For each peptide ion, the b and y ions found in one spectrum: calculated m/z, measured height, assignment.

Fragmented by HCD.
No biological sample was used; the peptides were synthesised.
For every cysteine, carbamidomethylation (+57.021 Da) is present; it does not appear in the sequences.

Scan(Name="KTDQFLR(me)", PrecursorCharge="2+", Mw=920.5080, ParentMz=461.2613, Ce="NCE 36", mz_array=np.array([793.420, 692.373, 577.346, 449.287, 345.177, 302.219, 230.150, 189.135]), intensity_array=np.array([999, 589, 579, 150, 10, 100, 30, 380]), label=["y6", "y5", "y4", "y3", "b3", "y2", "b2", "y1"])

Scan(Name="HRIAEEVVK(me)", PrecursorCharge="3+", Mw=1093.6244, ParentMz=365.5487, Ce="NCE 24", mz_array=np.array([835.442, 801.472, 736.374, 688.388, 617.350, 607.331, 488.308, 479.290, 478.288, 467.759, 418.225, 407.251, 368.690, 359.265, 304.169, 294.167, 260.197, 239.648, 204.129, 180.136, 161.128, 147.587]), intensity_array=np.array([360, 70, 430, 140, 280, 130, 440, 659, 130, 100, 500, 20, 999, 420, 639, 130, 320, 320, 110, 20, 659, 170]), label=["b7", "y7", "b6", "y6", "y5", "b5", "y4", "y8(2+)", "b4", "b8(2+)", "b7(2+)", "b3", "b6(2+)", "y3", "b5(2+)", "b2", "y2", "b4(2+)", "b3(2+)", "y3(2+)", "y1", "b2(2+)"])

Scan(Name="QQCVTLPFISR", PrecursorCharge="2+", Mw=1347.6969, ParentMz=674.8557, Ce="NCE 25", mz_array=np.array([1092.587, 932.556, 833.488, 732.440, 730.355, 619.356, 617.271, 610.826, 546.797, 522.303, 516.224, 417.155, 375.235, 262.151, 257.124, 175.119]), intensity_array=np.array([360, 220, 759, 260, 20, 999, 20, 30, 70, 30, 40, 60, 30, 110, 180, 20]), label=["y9", "y8", "y7", "y6", "b6", "y5", "b5", "y10(2+)", "y9(2+)", "y4", "b4", "b3", "y3", "y2", "b2", "y1"])

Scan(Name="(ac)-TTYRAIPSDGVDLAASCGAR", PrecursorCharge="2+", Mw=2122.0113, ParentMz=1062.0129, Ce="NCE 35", mz_array=np.array([1559.748, 1488.711, 1375.627, 1318.627, 1278.574, 1203.600, 1191.542, 1076.515, 1047.510, 939.960, 932.484, 920.425, 805.398, 787.396, 748.399, 692.314, 688.317, 635.315, 621.277, 564.278, 550.240, 463.208, 408.177, 303.178, 175.119]), intensity_array=np.array([70, 60, 420, 460, 70, 40, 60, 999, 989, 40, 60, 60, 739, 40, 370, 70, 60, 100, 40, 200, 40, 40, 60, 50, 220]), label=["y16", "y15", "y14", "b12", "y13", "b11", "y12", "y11", "b9", "y18(2+)", "b8", "y9", "y8", "b15(2+)", "b6", "y7", "y14(2+)", "b5", "y6", "b4", "y5", "y4", "b3", "y3", "y1"])

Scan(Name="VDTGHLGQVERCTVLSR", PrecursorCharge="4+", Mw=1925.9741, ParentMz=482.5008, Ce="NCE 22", mz_array=np.array([727.346, 709.383, 652.841, 624.330, 609.976, 571.634, 560.301, 537.951, 518.944, 510.766, 485.233, 473.258, 375.235, 215.103]), intensity_array=np.array([20, 30, 60, 20, 999, 709, 30, 50, 50, 20, 10, 20, 40, 120]), label=["b13(2+)", "y12(2+)", "y11(2+)", "y10(2+)", "y16(3+)", "y15(3+)", "y9(2+)", "y14(3+)", "y13(3+)", "y8(2+)", "b13(3+)", "y12(3+)", "y3", "b2"])

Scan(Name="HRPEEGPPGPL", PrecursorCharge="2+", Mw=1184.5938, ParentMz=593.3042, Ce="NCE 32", mz_array=np.array([957.454, 892.441, 803.379, 706.327, 649.305, 537.303, 527.757, 520.263, 480.282, 479.230, 450.720, 402.193, 383.229, 353.667, 294.167, 229.155]), intensity_array=np.array([979, 250, 350, 470, 250, 150, 170, 150, 370, 539, 220, 929, 240, 150, 470, 999]), label=["b9", "y9", "b7", "b6", "b5", "y6", "b10(2+)", "b4", "y5", "b9(2+)", "b8(2+)", "b7(2+)", "y4", "b6(2+)", "b2", "y2"])

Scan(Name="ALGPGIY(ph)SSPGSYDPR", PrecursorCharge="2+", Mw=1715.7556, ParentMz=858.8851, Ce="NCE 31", mz_array=np.array([1378.568, 1321.546, 1208.462, 965.432, 926.402, 878.400, 791.368, 766.825, 752.338, 738.314, 694.315, 661.277, 509.308, 396.224, 387.199, 272.172, 242.150, 185.128, 175.119]), intensity_array=np.array([30, 20, 160, 100, 10, 60, 180, 100, 20, 210, 20, 20, 20, 20, 10, 999, 10, 10, 30]), label=["y12", "y11", "y10", "y9", "b9", "y8", "y7", "y14(2+)", "b7", "y13(2+)", "y6", "y11(2+)", "b6", "b5", "y3", "y2", "b3", "b2", "y1"])

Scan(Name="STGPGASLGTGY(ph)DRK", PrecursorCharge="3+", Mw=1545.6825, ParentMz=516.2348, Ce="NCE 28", mz_array=np.array([1076.477, 989.445, 876.361, 730.332, 718.292, 679.809, 651.298, 602.772, 574.261, 538.742, 495.226, 438.684, 410.173, 303.214, 189.087, 147.113]), intensity_array=np.array([100, 130, 400, 50, 190, 999, 619, 410, 130, 160, 100, 170, 100, 60, 320, 60]), label=["y9", "y8", "y7", "y14(2+)", "y5", "y13(2+)", "y12(2+)", "y11(2+)", "y10(2+)", "y9(2+)", "y8(2+)", "y7(2+)", "y6(2+)", "y2", "b2", "y1"])